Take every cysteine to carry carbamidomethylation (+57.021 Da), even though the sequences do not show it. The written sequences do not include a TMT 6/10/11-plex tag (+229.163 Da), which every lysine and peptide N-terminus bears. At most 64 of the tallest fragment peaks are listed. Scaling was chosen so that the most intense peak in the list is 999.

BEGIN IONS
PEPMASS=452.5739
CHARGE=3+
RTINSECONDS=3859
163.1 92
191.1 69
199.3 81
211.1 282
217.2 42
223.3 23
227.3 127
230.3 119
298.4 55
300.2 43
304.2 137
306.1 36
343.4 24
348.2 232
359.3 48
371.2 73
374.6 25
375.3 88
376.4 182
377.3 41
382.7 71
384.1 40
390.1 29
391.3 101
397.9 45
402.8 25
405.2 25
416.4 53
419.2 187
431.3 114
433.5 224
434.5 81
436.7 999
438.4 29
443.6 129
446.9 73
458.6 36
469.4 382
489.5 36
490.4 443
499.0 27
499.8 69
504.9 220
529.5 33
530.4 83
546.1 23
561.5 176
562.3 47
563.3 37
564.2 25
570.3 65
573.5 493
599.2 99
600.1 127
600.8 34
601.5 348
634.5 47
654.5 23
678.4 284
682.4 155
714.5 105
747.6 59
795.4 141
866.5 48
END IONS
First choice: M[Oxidation]LM[Oxidation]NDNK, 55%
Observed mass: 1354.700 Da
Fragment ions: {"y1-NH3": 359.3, "y1": 376.4}

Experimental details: The sample was prepared from Mus musculus. Experimental condition: strain: Diversity Outbred; material: heart; mixed in run: 10 mice of ages 6, 12 and 18 months, both sexes. enzyme=trypsin. The fragmentation method was CID, and the measurements were made on Orbitrap Fusion. Low-resolution MS/MS; allow 0.5 m/z on fragment masses.